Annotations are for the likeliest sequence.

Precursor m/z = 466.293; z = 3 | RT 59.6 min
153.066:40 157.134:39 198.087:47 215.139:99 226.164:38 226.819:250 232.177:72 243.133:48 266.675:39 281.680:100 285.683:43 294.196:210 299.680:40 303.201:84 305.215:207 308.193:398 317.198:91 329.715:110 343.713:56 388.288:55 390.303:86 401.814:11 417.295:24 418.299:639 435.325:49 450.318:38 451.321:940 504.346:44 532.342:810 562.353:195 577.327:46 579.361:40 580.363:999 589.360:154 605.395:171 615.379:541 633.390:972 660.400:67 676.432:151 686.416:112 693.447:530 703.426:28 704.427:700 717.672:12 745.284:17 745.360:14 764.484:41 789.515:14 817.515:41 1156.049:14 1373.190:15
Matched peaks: int. LE-CO at 215.139, y1^2 at 226.164, int. LE at 243.133, y2-H2O^2 at 281.680, whole tag at 305.215, a1 at 390.303, b1 at 418.299, y1 at 451.321, a2 at 504.346, b2 at 532.342, y2-H2O at 562.353, y2 at 580.363, a3 at 605.395, b3-H2O at 615.379, b3 at 633.390, a4 at 676.432, b4-H2O at 686.416, y3 at 693.447, b4 at 704.427, y4 at 764.484, a5 at 789.515, b5 at 817.515
Best hit: (+304.21)-LNTALEK(+304.21)
Estimated confidence: very strong, 99%
Chemical formula: C50[13C]14H111N11[15N]4O18
Calculated monoisotopic mass: 1395.8583 Da
Matched intensity: 78%
Cleavages seen: 6 of 6
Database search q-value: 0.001
Observed mass: 1395.857 Da
Order not fixed by the main ion series: none

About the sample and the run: The digestion used trypsin. Recorded on Orbitrap Fusion Lumos.